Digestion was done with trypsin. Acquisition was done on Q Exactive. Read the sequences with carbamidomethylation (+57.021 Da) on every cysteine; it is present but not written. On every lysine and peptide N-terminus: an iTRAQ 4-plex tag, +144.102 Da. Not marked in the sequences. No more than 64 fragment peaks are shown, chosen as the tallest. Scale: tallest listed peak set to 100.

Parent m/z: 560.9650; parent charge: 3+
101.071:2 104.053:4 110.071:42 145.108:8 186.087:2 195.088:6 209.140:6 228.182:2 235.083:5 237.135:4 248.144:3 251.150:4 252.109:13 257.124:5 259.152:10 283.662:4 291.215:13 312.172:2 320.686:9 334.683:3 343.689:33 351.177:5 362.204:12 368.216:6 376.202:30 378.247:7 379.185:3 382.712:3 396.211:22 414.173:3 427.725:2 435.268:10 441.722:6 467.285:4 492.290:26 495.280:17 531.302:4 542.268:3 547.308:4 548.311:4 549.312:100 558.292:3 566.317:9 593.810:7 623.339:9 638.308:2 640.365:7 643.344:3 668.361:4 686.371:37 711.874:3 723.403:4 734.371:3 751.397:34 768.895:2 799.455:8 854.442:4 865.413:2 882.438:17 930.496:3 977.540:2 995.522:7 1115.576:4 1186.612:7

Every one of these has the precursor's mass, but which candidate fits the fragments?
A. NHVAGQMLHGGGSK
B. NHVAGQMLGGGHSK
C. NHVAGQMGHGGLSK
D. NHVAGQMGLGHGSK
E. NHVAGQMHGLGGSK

Candidate A, NHVAGQMLHGGGSK.

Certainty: almost certain
Matched peaks: y5 at 549.312 | imm. H at 110.071 | y6 at 686.371 | b6 at 751.397 | y6 2+ at 343.689 | b6 2+ at 376.202 | y4 at 492.290 | b2 at 396.211 | b7 at 882.438 | b3 at 495.280 | y1 at 291.215 | int. HGG at 252.109 | b1 at 259.152 | y3 at 435.268 | b4 at 566.317 | b5 at 623.339 | y7 at 799.455 | intact tag at 145.108 | y2 at 378.247 | y11 at 1186.612 | y11 2+ at 593.810 | b8 at 995.522 | int. HV-CO at 209.140 | int. HG at 195.088 | a2 at 368.216 | b7 2+ at 441.722 | int. AGQ at 257.124 | imm. M at 104.053 | b4-H2O at 548.311 | a3 at 467.285 | int. HV at 237.135 | b4 2+ at 283.662 | a6 at 723.403 | y5-H2O at 531.302 | a7 at 854.442 | y6-H2O at 668.361 | y10 at 1115.576 | int. LH at 251.150 | y8 at 930.496 | y12 2+ at 643.344 | b6-NH3 at 734.371 | b3 2+ at 248.144 | y10 2+ at 558.292 | y13 2+ at 711.874 | b2-NH3 at 379.185 | y6-H2O 2+ at 334.683 | b5 2+ at 312.172 | int. GQ at 186.087 | b7-NH3 at 865.413 | imm. Q at 101.071